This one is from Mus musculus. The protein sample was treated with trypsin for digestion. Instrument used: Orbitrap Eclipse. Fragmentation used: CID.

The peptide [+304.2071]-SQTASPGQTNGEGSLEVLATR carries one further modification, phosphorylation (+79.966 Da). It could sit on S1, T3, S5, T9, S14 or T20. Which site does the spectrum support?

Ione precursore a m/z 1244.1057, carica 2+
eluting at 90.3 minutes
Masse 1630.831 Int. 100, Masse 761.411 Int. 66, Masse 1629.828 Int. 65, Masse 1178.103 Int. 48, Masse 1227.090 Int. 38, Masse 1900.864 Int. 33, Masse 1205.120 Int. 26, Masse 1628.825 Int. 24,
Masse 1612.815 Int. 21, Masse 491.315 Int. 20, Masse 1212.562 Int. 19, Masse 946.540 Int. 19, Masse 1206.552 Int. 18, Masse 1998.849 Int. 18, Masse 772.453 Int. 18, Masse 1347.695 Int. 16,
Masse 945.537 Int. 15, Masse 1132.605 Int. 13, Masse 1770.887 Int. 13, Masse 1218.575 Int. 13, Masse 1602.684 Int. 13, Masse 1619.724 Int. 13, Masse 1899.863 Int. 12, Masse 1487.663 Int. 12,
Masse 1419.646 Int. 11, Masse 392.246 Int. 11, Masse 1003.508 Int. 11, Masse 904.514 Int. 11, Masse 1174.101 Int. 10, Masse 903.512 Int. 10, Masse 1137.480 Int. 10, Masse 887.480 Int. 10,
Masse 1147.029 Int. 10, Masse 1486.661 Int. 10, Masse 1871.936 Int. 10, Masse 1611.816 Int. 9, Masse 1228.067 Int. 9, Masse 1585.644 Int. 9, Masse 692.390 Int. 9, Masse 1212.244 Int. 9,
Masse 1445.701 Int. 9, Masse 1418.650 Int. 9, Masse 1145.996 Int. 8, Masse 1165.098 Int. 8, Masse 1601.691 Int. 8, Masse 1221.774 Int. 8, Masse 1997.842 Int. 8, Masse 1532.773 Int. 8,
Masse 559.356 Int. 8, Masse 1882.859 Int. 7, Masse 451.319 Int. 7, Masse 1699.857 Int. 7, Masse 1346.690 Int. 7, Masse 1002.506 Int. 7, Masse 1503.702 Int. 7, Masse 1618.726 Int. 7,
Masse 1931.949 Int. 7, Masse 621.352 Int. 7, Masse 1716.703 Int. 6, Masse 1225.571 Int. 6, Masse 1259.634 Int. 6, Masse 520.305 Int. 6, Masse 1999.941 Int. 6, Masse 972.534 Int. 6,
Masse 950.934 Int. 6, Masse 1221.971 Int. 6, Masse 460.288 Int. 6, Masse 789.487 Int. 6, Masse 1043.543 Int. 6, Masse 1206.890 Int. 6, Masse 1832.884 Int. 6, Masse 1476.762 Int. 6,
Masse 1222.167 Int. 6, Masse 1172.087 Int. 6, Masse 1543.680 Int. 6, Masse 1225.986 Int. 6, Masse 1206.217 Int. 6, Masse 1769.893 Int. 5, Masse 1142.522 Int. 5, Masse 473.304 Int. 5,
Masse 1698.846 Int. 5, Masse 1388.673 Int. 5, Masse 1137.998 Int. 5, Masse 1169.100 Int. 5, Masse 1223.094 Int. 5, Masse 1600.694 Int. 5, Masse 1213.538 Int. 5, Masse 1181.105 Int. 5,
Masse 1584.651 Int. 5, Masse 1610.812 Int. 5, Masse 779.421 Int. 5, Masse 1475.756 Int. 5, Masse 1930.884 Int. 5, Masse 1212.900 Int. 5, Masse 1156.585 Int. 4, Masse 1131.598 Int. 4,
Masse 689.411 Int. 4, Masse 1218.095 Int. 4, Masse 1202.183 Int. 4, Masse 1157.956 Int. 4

S5 bears the modification, and the peptide is [+304.2071]-SQTAS[+79.9663]PGQTNGEGSLEVLATR. When tested against b3 at 621.352 and b4 at 692.390, the placement at S5 holds and the placement at T3 does not. Putting the modification on S5 matches b1 at 392.246, b3 at 621.352 and b4 at 692.390; putting it on S1 does not. Ion evidence (y13 at 1346.690 and y16 at 1628.825) fits S5, not T9.

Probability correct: 0.99
Annotation:
| m/z | ion |
|---|---|
| 460.288 | y4 |
| 559.356 | y5 |
| 945.537 | y9 |
| 1131.598 | y11 |
| 1346.690 | y13 |
| 1628.825 | y16 |
| 392.246 | b1 |
| 520.305 | b2 |
| 621.352 | b3 |
| 692.390 | b4 |
| 1610.812 | y16-H2O |
| 761.411 | b5-H3PO4 |
| 1043.543 | b8-H3PO4 |